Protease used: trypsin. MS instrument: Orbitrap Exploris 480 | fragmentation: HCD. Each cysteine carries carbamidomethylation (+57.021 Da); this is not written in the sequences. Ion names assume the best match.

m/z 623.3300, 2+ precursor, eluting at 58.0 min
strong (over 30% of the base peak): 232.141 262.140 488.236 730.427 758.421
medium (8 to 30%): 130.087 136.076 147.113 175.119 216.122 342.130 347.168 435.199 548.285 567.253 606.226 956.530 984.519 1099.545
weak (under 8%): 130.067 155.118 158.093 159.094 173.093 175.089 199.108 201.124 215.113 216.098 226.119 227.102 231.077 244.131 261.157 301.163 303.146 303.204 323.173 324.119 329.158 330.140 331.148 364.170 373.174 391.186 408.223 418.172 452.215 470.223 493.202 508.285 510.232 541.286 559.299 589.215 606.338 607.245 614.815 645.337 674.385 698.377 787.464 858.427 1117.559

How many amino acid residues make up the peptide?
It has 10 residues.

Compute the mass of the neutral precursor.
1244.645 Da, calculated as (m/z − 1.00728) × 2.

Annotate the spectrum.
147.11 → y1
262.14 → y2
391.19 → y3
488.24 → y4
301.16 → y5++
698.38 → y6
435.20 → b3
548.29 → b4
645.34 → b5
323.17 → b5++
758.42 → b6
984.52 → b8
1099.55 → b9
130.09 → y1-NH3
244.13 → y2-H2O
373.17 → y3-H2O
470.22 → y4-H2O
303.15 → b2-NH3
418.17 → b3-NH3
730.43 → a6
614.82 → precursor-NH3++
199.11 → int(PE-CO)
227.10 → int(PE)
324.12 → int(PED-H2O)
342.13 → int(PED)
136.08 → imm(Y)

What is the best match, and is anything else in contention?
YRDLPLPEDK [99%]